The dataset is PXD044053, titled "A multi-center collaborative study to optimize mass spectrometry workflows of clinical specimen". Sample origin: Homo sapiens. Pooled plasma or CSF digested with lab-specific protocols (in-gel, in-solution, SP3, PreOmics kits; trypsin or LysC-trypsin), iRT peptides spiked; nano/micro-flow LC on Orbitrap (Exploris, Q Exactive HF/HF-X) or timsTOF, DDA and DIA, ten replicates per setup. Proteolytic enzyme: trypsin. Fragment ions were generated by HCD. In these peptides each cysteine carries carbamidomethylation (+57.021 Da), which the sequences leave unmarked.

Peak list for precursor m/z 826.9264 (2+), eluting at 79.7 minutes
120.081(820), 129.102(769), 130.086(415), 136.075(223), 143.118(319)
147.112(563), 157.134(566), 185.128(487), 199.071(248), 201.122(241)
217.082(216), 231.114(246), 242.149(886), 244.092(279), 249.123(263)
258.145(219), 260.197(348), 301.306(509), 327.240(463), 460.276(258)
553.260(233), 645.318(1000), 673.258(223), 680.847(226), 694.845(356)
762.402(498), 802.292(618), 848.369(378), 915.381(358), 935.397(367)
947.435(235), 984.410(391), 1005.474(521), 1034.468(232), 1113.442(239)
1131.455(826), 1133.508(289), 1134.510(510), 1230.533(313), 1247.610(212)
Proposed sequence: no confident match